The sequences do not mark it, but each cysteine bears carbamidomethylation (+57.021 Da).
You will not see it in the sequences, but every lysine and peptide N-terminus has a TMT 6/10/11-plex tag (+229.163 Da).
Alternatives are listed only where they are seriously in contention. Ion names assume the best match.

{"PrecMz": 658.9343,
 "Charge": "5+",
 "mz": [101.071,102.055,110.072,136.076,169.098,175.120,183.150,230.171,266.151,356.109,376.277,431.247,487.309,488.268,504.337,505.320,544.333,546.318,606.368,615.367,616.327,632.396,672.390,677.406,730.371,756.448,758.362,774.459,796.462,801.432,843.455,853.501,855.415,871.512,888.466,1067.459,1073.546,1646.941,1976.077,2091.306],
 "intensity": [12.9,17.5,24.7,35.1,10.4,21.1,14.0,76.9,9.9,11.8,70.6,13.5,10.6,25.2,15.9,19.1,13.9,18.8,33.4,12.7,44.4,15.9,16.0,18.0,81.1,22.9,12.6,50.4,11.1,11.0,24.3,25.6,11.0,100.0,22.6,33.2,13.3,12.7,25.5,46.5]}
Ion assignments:
mz,ion
101.07,immonium Q
102.06,immonium E
169.10,internal PA
230.17,intact tag
266.15,internal PPA
376.28,y1+
431.25,b2+
487.31,y2-H2O+
488.27,b3+
505.32,y2+
544.33,internal KAD
606.37,y3+
615.37,internal EQK
616.33,b4+
672.39,internal QKAD
677.41,y4+
730.37,b5+
756.45,y5-H2O+
774.46,y5+
843.46,b6+
853.50,y6-H2O+
871.51,y6+
Candidate sequences:
  NSGQNLEEDMGQSEQKADPPATEK - 90%
Theoretical neutral mass: 3289.6341 Da | Precursor error: +0.3 ppm | Share of listed intensity explained: 67% | Cleavages seen: 11 of 23 | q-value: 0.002 | Source protein: GrpE protein homolog 1, mitochondrial (GRPEL1, Q9HAV7) | Precursor neutral mass: 3289.635 Da | Residues whose order the peaks leave open: N1-S2, E7-D18

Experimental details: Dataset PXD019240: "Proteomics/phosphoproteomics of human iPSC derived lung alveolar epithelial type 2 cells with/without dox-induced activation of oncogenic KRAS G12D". In terms of species, the sample is from Homo sapiens. Sample details: strain: iPSC line with NKX2-1 GFP and SFTPC tdTomato reporters; material: iPSC-derived alveolar epithelial type 2 cells; genotype: doxycycline-inducible KRAS G12D in AAVS1; extract: whole proteome; tmt mix: doxycycline vs vehicle. Peptides were generated by digestion with trypsin. The data come from Q Exactive HF-X. Fragment m/z values are singly charged equivalents where a charge could be assigned, and as recorded otherwise.